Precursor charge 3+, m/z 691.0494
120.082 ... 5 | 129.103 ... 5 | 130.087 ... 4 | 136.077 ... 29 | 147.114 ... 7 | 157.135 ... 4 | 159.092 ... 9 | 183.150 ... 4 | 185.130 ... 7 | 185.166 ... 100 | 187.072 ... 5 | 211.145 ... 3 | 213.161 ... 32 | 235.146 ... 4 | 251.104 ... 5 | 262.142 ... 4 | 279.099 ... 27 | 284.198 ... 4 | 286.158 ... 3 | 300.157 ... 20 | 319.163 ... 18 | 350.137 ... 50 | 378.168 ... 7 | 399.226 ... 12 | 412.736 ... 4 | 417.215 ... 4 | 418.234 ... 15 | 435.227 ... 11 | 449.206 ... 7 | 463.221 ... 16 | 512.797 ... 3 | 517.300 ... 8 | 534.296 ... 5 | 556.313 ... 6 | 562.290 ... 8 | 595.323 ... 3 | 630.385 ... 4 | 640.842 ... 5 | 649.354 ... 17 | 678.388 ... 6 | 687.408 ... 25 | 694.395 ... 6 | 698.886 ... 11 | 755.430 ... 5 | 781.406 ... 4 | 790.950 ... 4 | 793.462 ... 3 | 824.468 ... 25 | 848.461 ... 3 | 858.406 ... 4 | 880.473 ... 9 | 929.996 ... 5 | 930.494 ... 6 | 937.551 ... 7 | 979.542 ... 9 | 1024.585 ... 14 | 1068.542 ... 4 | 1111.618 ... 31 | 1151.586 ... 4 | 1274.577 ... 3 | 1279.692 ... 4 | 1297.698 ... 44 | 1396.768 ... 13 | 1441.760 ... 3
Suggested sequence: LVYDALVWSSLHGLVVGDK 0.99
Mods: none | Mass error: +5.5 ppm | Intensity explained: 88% | Backbone bonds with an ion: 17 of 18 | Measured neutral mass: 2070.126 Da | Stretches of unproven order: L1-V2
Explained peaks: 129.103: y1-18, 130.087: y1-17, 136.077: Y immonium, 147.114: y1, 157.135: internal AL-28, 159.092: W immonium, 185.130: internal AL, 185.166: a2, 187.072: internal DA, 213.161: b2, 251.104: internal YD-28, 262.142: y2, 279.099: internal YD, 284.198: internal ALV, 286.158: internal VW, 300.157: internal DAL, 319.163: y3, 350.137: internal YDA, 378.168: internal VYD, 399.226: internal DALV, 412.736: y8^2, 418.234: y4, 449.206: internal VYDA, 463.221: internal YDAL, 512.797: y10^2, 517.300: y5, 534.296: a5, 556.313: y11^2, 562.290: b5, 630.385: y6, 640.842: y12-17^2, 649.354: y12^2, 687.408: y7, 698.886: y13^2, 755.430: y14^2, 790.950: y15^2, 824.468: y8, 848.461: y16^2, 929.996: y17^2, 930.494: y17^2 13C, 937.551: y9, 1024.585: y10, 1111.618: y11, 1279.692: y12-18, 1297.698: y12, 1396.768: y13, 1441.760: b13

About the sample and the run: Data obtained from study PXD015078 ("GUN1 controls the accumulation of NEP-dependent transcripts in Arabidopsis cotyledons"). Organism: Arabidopsis thaliana. Experimental condition: strain: Col-0; genotype: wild type; material: seedlings (cotyledons); treatment: lincomycin; time: 6 days after sowing; extract: soluble protein fraction. The proteins underwent trypsin digestion. The instrument used was Q Exactive.